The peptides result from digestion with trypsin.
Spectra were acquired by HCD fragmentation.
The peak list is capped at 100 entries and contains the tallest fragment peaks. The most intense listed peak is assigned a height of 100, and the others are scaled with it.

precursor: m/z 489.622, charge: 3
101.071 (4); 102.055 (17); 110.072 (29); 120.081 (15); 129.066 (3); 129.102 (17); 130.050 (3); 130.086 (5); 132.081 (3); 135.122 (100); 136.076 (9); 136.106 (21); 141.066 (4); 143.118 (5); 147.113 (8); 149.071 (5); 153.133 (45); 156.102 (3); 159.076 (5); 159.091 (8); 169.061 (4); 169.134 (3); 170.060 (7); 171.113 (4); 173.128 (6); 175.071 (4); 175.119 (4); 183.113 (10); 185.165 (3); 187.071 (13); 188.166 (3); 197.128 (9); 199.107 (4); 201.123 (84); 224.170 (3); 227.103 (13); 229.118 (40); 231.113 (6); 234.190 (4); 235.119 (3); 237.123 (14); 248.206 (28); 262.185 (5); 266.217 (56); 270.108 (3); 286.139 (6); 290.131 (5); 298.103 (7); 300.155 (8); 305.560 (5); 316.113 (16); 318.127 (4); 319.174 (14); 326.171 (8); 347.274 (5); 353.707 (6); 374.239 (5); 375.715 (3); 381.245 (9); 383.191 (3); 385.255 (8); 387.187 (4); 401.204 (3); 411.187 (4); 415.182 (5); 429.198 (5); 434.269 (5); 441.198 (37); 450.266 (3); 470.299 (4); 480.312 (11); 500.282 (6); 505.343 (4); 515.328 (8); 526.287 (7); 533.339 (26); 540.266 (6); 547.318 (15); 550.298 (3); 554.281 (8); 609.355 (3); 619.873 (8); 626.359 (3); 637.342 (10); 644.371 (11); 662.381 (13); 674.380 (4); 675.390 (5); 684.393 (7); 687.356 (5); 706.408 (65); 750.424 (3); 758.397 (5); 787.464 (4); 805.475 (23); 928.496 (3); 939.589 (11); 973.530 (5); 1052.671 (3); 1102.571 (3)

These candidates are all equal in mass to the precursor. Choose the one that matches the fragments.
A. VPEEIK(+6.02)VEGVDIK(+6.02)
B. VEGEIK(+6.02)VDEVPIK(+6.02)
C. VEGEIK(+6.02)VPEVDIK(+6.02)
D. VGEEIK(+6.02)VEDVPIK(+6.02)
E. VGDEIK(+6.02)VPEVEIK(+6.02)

C: VEGEIK(+6.02)VPEVDIK(+6.02). Matched b and y ions by option: 7 for A, 14 for B, 17 for C, 12 for D and 4 for E.

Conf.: 0.99
What each peak is: 102.055 = E immonium | 135.122 = y1-H2O | 136.106 = y1-NH3 | 153.133 = y1 | 201.123 = a2 | 229.118 = b2 | 248.206 = y2-H2O | 266.217 = y2 | 286.139 = b3 | 298.103 = int. EGE-H2O | 300.155 = int. GEI | 316.113 = int. EGE | 326.171 = int. VPE | 347.274 = int. IK(+6.02)V | 353.707 = y6++ | 381.245 = y3 | 387.187 = a4 | 415.182 = b4 | 429.198 = int. EGEI | 434.269 = int. GEIK(+6.02) | 441.198 = int. PEVD | 470.299 = y8++ | 480.312 = y4 | 554.281 = int. PEVDI | 609.355 = y5 | 619.873 = y11++ | 644.371 = b6-H2O | 662.381 = b6 | 675.390 = y12-H2O++ | 684.393 = y12++ | 706.408 = y6 | 787.464 = y7-H2O | 805.475 = y7 | 939.589 = y8 | 1052.671 = y9